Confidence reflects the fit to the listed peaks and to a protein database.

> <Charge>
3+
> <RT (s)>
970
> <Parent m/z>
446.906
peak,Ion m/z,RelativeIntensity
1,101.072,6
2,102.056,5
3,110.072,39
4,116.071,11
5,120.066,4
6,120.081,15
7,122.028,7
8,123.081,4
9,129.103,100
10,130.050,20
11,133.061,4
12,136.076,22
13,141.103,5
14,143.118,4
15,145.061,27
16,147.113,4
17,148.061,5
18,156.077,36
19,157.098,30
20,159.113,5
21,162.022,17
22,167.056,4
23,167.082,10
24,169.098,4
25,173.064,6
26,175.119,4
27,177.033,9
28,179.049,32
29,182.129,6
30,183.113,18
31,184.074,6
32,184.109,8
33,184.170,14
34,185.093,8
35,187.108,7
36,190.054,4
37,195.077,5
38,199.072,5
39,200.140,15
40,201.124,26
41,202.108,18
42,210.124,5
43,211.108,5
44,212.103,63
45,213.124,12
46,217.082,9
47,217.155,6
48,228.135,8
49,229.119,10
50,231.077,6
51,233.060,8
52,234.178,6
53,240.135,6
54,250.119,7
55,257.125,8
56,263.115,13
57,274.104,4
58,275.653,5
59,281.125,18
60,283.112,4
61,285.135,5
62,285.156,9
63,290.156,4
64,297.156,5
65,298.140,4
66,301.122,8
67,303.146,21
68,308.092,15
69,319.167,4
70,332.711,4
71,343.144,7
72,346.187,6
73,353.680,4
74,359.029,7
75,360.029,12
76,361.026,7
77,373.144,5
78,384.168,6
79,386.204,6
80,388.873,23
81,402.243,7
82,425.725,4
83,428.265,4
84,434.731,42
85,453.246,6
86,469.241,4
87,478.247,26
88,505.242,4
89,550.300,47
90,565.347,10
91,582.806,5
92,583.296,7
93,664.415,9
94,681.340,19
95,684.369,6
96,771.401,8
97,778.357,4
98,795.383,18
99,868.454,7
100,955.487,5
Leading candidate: GVQVSPSGEKITH
Posterior probability: 0.99
Close rivals: none found
Modifications: none
Elemental formula: C57H95N17O20
Monoisotopic mass: 1337.6939 Da
Intensity explained: 35%
Bonds covered: 8 of 12
Protein's organism: Mus musculus
Measured neutral mass: 1337.696 Da
Annotated peaks:
ion	m/z
y_1	156.077
y_2	257.125
y_6	684.369
y_7	771.401
y_7^2+	386.204
y_8	868.454
y_8^2+	434.731
y_9	955.487
y_9^2+	478.247
b_2	157.098
b_3	285.156
y_8-H2O^2+	425.725
y_9-H2O^2+	469.241
y_11-H2O^2+	582.806
y_11-NH3^2+	583.296
b_5-H2O	453.246
b_6-H2O	550.300
a_2	129.103
int(SGE)	274.104
immonium Q	101.072
immonium E	102.056
immonium H	110.072

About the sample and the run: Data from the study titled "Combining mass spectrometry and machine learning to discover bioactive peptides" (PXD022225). Taxon: Mus musculus. Sample details: material: liver; strain: C57BL/KS; genotype: Lepr db/+; health: lean control; time: age 15 weeks. Was there a digestion step? No, the peptides were measured without protease treatment. Precursors were fragmented using HCD.